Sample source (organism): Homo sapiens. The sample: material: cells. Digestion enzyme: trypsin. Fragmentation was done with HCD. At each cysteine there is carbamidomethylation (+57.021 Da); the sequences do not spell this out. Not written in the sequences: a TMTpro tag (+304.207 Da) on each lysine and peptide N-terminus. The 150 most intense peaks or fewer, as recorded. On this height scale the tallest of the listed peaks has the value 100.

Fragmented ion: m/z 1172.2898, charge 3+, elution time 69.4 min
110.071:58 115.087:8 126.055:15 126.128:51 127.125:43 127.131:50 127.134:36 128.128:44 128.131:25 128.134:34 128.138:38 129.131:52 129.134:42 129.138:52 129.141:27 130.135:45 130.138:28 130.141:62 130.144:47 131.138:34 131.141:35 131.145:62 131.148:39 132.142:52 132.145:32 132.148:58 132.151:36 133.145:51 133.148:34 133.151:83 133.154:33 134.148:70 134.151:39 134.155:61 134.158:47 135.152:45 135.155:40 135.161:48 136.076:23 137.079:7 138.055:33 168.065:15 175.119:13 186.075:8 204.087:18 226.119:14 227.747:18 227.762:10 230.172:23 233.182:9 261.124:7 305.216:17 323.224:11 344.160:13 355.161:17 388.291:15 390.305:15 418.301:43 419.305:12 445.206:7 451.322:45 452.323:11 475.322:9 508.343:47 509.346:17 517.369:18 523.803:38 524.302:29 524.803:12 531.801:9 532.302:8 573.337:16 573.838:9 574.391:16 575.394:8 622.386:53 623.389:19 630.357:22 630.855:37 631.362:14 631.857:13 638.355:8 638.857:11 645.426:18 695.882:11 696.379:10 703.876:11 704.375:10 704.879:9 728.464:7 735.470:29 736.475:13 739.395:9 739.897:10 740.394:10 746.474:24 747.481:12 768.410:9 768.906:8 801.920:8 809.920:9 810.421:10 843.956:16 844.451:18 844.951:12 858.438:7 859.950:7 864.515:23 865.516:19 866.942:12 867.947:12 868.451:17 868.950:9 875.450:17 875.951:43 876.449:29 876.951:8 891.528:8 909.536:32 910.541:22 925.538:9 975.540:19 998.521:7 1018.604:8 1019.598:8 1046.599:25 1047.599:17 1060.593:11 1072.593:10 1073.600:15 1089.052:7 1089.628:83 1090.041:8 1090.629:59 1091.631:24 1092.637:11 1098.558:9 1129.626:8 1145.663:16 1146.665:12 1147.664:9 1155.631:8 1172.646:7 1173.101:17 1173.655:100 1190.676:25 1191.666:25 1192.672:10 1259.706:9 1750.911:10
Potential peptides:
- IVQTYHVNM[Oxidation]AGTNPYTTITPQEINGK, probability 99%
Modified residues: oxidation on M9
Molecular formula: C143[13C]14H250N36[15N]4O48S
Monoisotopic mass: 3513.8423 Da
Explained intensity: 77%
Bonds covered: 18 of 25
Protein match: Alpha-actinin-1 (ACTN1, P12814)
Location: 578-603
Neutral mass: 3513.848 Da
Order not fixed by the main ion series: G11-N13, P14-I18, P20-Q21
Peak assignments: reporter ion (133.15), y7 (1089.63), reporter ion (134.15), reporter ion (130.14), reporter ion (131.15), reporter ion (134.16), y7 M+1 (1090.63), reporter ion (132.15), Imm-H (110.07), y3 (622.39), reporter ion (129.13), reporter ion (132.14), reporter ion (129.14), reporter ion (133.15), reporter ion (126.13), reporter ion (127.13), reporter ion (135.16), y2 (508.34), reporter ion (130.14), reporter ion (134.16), reporter ion (130.14), reporter ion (135.15), y1 (451.32), reporter ion (128.13), b1 (418.30), reporter ion (127.13), reporter ion (129.13), reporter ion (135.16), reporter ion (131.15), reporter ion (134.15), reporter ion (128.14), b6++ (523.80), reporter ion (132.15), reporter ion (127.13), reporter ion (131.14), reporter ion (133.15), reporter ion (131.14), reporter ion (128.13), reporter ion (133.15), reporter ion (132.15), b5 (909.54), b6++ M+1 (524.30), y4 (735.47), reporter ion (130.14), reporter ion (129.14), reporter ion (128.13), b6 (1046.60), y8 (1190.68), b4 (746.47), y7 M+2 (1091.63), Imm-Y (136.08), y5 (864.52), b5 M+1 (910.54), b8++ (630.36), y6-NH3 (975.54), y5 M+1 (865.52), y3 M+1 (623.39), b2 (517.37), b3 (645.43), cleaved tag (305.22), y2 M+1 (509.35), int(PQE) (355.16), b13++ (875.45), b6 M+1 (1047.60), b7++ (573.34), b7 (1145.66), a1 (390.31), int(PQ) (226.12), y4 M+1 (736.48), int(AGTN) (344.16), b1 M+1 (419.31), b6++ M+2 (524.80), b13-NH3++ (866.94), b7 M+1 (1146.67), b4 M+1 (747.48), y1 M+1 (452.32), b9++ (703.88), y7 M+3 (1092.64), b10++ M+2 (740.39), y7-NH3 (1072.59), b12-NH3++ M+1 (810.42), b10++ M+1 (739.90), b9++ M+1 (704.38), b7 M+2 (1147.66), b9++ M+2 (704.88), b12-NH3++ (809.92), b8 (1259.71), b10++ (739.40), b7++ M+1 (573.84), b5-H2O (891.53), a6 (1018.60), b4-H2O (728.46), int(PY) (261.12)